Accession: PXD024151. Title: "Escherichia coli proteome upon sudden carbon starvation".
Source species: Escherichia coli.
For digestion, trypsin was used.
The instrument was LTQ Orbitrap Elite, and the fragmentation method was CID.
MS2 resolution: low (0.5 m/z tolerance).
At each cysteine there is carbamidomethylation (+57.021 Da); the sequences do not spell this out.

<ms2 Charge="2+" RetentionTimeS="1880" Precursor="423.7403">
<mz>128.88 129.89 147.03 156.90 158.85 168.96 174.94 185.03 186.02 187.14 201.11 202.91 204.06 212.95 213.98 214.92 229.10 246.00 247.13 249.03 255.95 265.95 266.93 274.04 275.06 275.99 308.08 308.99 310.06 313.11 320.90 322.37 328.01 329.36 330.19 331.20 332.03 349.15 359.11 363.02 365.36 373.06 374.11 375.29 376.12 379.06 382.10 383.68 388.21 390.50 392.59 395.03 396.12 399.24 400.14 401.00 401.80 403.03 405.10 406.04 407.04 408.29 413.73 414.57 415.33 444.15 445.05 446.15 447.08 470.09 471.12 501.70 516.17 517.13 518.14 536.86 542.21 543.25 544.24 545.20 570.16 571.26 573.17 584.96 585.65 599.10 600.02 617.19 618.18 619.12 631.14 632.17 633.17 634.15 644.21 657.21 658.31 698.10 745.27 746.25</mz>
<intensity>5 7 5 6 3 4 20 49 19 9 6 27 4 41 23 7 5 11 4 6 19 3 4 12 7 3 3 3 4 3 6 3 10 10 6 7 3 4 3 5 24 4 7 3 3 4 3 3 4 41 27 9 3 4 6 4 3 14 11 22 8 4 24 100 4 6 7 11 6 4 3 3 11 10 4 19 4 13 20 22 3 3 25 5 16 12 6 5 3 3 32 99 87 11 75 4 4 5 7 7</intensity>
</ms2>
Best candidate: TTAGLEVR
Probability correct: 99%
Modifications: none
Molecular formula: C35H63N11O13
Cleavages seen: 4 of 7
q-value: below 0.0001
Protein: 1,4-alpha-glucan branching enzyme GlgB (glgB, Q8X6X6)
Location: 30-37
Organism: Escherichia coli
Order not shown by the fragments: A3-G4, E6-R8
Fragment ions: y1 or a2 (174.94); b2-H2O (185.03); b2 (202.91); a3 (246.00); b3-H2O (255.95); b3 or y2 (274.04); y3 (403.03); prec-H2O 2+ (414.57); b5 (444.15); y4 (516.17); a6 (545.20); y5 or b6 (573.17); y6 (644.21); y7 (745.27)